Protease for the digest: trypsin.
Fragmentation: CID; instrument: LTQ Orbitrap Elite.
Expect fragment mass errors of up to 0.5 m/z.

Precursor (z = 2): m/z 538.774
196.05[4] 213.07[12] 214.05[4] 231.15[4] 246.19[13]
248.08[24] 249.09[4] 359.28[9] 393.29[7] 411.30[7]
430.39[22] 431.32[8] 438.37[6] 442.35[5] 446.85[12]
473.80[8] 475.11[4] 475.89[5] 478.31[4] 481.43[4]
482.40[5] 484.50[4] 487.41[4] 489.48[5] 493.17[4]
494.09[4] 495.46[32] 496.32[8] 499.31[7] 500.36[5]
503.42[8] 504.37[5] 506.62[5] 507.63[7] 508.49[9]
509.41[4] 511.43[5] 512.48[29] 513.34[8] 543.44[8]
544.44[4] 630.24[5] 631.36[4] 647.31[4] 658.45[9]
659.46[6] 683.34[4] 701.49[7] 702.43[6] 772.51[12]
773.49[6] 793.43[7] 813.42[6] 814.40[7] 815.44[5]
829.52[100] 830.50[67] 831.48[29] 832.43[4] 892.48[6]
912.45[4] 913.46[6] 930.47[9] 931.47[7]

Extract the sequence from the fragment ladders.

A precursor at m/z 538.774 with charge 2+ means a neutral mass of 1075.533 Da.

From a start of water plus a proton (19.018), the y ions read from the C-terminal end:
y2 246.19: +227.17 = a mass that would fit A + R, or K/Q + V, or L/I + N
y3 359.28: +113.09 = L/I
y4 430.39: +71.11 = A
y5 543.44: +113.05 = L/I
y6 658.45: +115.01 = D
y7 772.51: +114.06 = N
y8 829.52: +57.01 = G
From the last y ion to the intact peptide (MH+): 247.02 = a mass that would fit C(+57.02) + S

b ladder (N-terminus first), start = proton (1.007):
b2 248.08: +247.07 = a mass that would fit C(+57.02) + S
b ion 647.31: +399.23 = a gap, not read here
b ion 930.47: +283.16 = a mass that would fit P + W
MH+ minus water minus the last b ion: 128.06 = K/Q

Between the cleavages of b 930.47 and y 246.19, by the precursor mass: 99.11 = V

Together the steps give <247.07>GNDLALV(K/Q), with each open stretch written as its mass. Any L could be I.

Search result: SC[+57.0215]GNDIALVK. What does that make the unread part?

247.07 = SC[+57.0215] (calculated 247.063)
The peptide's calculated mass is 1075.533 Da.

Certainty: 0.99
What each peak is:
  246.19 y2
  359.28 y3
  430.39 y4
  543.44 y5
  658.45 y6
  772.51 y7
  829.52 y8
  495.46 y9²⁺
  248.08 b2
  647.31 b6
  930.47 b9
  630.24 b6-NH3
  813.42 b8-H2O
  814.40 b8-NH3
  912.45 b9-H2O
  913.46 b9-NH3
  431.32 y4 13C
  773.49 y7 13C
  830.50 y8 13C
  931.47 b9 13C